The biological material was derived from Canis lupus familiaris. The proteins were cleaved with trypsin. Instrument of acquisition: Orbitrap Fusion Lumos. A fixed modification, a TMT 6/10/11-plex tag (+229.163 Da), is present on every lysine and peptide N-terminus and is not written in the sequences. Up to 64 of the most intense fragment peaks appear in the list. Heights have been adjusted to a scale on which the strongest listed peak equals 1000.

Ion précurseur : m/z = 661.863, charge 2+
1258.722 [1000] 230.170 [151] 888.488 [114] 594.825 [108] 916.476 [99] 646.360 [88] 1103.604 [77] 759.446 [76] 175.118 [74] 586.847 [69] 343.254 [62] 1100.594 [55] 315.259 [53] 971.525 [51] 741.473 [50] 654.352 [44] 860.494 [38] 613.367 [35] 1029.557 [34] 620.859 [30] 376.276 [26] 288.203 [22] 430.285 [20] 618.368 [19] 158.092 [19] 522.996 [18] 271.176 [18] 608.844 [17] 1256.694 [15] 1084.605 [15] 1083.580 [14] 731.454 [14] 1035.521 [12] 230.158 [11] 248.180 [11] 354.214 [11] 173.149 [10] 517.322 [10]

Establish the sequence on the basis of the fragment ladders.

With m/z 661.863 and charge 2+, the precursor has a neutral mass of 1321.711 Da.

b series (read from the N-terminus; start 1.007, a proton):
b1 343.254: +342.247 = L/I with the terminal +229.16
b2 430.285: +87.031 = S
b3 517.322: +87.037 = S
b4 646.360: +129.038 = E
b5 759.446: +113.086 = L/I
b6 888.488: +129.042 = E
b7 1035.521: +147.033 = M(+15.99)
Spacing between the final b ion and MH+ minus water: 269.19 = a gap that could be L/I + R

Putting the steps together: LSSELEM[+15.9949](269.19 Da). This is not a full sequence. Leu and Ile weigh the same, so both are written L.

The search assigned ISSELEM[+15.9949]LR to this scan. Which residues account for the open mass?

269.19 = LR (calculated 269.185)
Whole peptide: calculated 1321.711 Da, measured 1321.711.

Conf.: almost certain, 99%
Peak assignments: 175.118 [y1]; 288.203 [y2]; 343.254 [b1]; 430.285 [b2]; 517.322 [b3]; 646.360 [b4]; 759.446 [b5]; 888.488 [b6]; 1035.521 [b7]; 158.092 [y1-NH3]; 271.176 [y2-NH3]; 613.367 [y5-CH4SO]; 916.476 [y8-CH4SO]; 971.525 [b7-CH4SO]; 1084.605 [b8-CH4SO]; 315.259 [a1]; 618.368 [a4]; 731.454 [a5]; 860.494 [a6]; 230.170 [tag ion]